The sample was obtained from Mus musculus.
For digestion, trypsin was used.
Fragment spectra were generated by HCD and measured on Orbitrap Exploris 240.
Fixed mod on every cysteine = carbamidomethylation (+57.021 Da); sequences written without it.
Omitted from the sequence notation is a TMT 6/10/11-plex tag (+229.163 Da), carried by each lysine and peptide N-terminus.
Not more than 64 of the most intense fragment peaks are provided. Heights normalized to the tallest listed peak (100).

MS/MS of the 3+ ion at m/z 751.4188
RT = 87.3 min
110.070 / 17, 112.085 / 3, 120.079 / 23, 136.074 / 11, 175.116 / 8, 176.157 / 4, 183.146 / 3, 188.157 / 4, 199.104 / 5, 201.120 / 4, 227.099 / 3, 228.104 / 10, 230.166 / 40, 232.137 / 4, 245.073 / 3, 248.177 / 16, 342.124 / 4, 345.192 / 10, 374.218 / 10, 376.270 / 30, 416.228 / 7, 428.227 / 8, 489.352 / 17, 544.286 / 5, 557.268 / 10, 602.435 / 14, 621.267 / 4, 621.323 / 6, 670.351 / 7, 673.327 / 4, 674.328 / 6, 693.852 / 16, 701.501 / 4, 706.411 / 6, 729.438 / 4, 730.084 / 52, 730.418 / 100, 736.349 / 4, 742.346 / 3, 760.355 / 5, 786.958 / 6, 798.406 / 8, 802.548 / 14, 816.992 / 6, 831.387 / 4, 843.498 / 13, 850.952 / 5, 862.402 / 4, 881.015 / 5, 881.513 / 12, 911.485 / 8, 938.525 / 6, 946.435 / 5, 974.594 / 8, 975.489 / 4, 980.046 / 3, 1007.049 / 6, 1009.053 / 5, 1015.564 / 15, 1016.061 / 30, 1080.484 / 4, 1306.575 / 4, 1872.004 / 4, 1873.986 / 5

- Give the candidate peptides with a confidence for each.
  1. M(+15.99)DELQLFRGDTVLLK [99%]

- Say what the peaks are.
  376.270 is y1 +K, 489.352 is y2 +L, 602.435 is y3 +L, 701.501 is y4 +V, 802.548 is y5 +T, 974.594 is y7 +GD, 881.015 is y13²⁺, 938.525 is y14²⁺ +D, 621.267 is b3 +M(+15.99)DE, 862.402 is b5 +LQ, 975.489 is b6 +L, 428.227 is b2-CH4SO, 557.268 is b3-CH4SO, 670.351 is b4-CH4SO, 798.406 is b5-CH4SO, 911.485 is b6-CH4SO, 730.084 is precursor-CH4SO³⁺, 112.085 is immonium R-NH3, 120.079 is immonium F, 230.166 is cleaved tag, 730.418 is precursor-CH4SO³⁺ isotope